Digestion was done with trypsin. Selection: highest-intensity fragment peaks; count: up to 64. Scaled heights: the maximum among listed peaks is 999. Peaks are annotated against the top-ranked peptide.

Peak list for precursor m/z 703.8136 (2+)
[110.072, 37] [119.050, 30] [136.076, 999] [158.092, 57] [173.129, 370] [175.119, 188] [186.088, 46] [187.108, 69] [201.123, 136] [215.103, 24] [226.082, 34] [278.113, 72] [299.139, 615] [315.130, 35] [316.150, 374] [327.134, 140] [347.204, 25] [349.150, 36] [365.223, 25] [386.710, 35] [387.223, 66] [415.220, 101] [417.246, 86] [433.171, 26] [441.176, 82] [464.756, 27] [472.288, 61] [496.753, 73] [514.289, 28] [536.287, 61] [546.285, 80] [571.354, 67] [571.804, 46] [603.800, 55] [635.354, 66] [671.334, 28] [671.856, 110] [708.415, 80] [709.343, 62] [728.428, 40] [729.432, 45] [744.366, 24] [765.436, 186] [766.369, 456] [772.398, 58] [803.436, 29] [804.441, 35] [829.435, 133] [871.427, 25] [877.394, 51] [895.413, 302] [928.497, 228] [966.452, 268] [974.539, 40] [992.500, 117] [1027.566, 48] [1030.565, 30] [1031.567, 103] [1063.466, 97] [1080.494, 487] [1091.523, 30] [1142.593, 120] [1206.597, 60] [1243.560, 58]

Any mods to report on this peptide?
None.

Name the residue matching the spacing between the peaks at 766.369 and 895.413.
Subtraction gives 129.044, which matches the residue mass of glutamate (E) (129.043).

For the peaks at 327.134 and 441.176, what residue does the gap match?
The match is asparagine (N): gap 114.042, residue mass 114.043.

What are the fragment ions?
175.119 y1
417.246 y3
546.285 y4
766.369 y6
895.413 y7
966.452 y8
1080.494 y9
1243.560 y10
327.134 b2
441.176 b3
158.092 y1-NH3
1063.466 y9-NH3
299.139 a2
186.088 internal-NA
278.113 internal-YN
315.130 internal-NAE
349.150 internal-YNA
136.076 imm(Y)

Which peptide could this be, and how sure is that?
{"YYNAEGYELER": 0.99}
Probable co-eluting peptide: TVDVYGHVTLM(ox)R, 2+, precursor 703.86. Ions: b2 201.123, b3 316.150, b4 415.220, y4 536.287, y5 635.354, y7 829.435, b8 871.427, y8 992.500, y10 1206.597